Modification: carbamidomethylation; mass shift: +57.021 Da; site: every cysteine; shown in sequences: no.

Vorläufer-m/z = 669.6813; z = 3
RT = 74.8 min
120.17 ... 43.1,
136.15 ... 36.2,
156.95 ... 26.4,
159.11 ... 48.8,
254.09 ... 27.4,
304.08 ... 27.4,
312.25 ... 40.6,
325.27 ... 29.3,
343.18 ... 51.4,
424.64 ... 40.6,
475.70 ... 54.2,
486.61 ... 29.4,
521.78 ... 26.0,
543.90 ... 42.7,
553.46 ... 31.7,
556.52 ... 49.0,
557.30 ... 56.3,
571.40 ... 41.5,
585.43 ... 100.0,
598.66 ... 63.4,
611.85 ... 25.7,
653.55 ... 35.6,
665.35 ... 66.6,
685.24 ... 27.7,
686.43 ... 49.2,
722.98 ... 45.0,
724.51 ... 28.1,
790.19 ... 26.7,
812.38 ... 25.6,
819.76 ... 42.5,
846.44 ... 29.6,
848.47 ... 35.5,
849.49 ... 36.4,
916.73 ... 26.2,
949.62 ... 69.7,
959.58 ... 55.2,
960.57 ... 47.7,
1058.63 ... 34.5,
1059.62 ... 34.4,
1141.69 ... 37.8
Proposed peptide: LREWLFGGVTYEMLHR (prob. 99%)
Modified residues: none
Chemical formula: C93H139N25O23S
Calculated monoisotopic mass: 2006.0196 Da
Precursor mass error: +1.2 ppm
Bonds covered: 9 of 15
Order not fixed by the main ion series: L1-W4, L5-G7, M13-L14
Matched peaks: b4 = 585.43, y7 = 949.62, b8 = 959.58, y4 = 556.52, W immonium = 159.11, F immonium = 120.17, b10-H2O^2+ = 571.40, y2 = 312.25, Y immonium = 136.15, y6 = 848.47, b9 = 1058.63, y9^2+ = 553.46, y5 = 685.24, y2^2+ = 156.95, b15^2+ = 916.73, b15^3+ = 611.85

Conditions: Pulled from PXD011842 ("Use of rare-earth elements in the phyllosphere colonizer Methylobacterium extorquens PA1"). Derived from Methylorubrum extorquens PA1. Sample conditions: strain: PA1; material: bacterial cells. The protein sample was treated with trypsin for digestion. Precursors were fragmented using HCD; instrument: Orbitrap Fusion. The fragment scans are low resolution (about ±0.5 m/z).